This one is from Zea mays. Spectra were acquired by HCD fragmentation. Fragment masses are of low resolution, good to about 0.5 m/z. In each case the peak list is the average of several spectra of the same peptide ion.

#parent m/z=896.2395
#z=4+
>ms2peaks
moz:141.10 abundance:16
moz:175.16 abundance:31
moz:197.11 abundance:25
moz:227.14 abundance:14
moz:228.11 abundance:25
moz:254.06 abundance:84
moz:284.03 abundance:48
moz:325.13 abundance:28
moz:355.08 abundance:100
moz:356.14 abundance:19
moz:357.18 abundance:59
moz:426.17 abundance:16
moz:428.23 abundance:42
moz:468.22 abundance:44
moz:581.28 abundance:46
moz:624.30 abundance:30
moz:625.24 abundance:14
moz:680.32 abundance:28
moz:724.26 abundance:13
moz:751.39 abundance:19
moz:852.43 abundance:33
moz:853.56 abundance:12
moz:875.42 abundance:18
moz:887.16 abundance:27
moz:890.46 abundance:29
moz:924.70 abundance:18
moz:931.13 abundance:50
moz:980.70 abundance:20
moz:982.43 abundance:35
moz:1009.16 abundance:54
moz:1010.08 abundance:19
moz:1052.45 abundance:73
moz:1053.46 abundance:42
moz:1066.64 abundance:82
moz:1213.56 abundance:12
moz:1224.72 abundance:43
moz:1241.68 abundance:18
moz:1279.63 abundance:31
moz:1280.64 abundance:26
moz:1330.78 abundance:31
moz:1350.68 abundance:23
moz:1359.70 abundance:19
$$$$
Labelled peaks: b3-H2O (254.06), y30+++ (1066.64), a4 (357.18), y9 (1053.46), a5 (428.23), y8 (982.43), y1 (175.16), b7 (624.30), y24+++ (887.16), y11 (1280.64), b2-H2O (197.11), y5 (625.24), y6 (724.26)
Candidates, best first: {"LTGLAPADAILVASSILHM(+15.99)LNLANLAEEVQ(+0.98)IAHR": "moderate", "LTGLAPADAILVASSILHM(+15.99)LN(+0.98)LANLAEEVQIAHR": "very weak"}
The fragments leave the site open.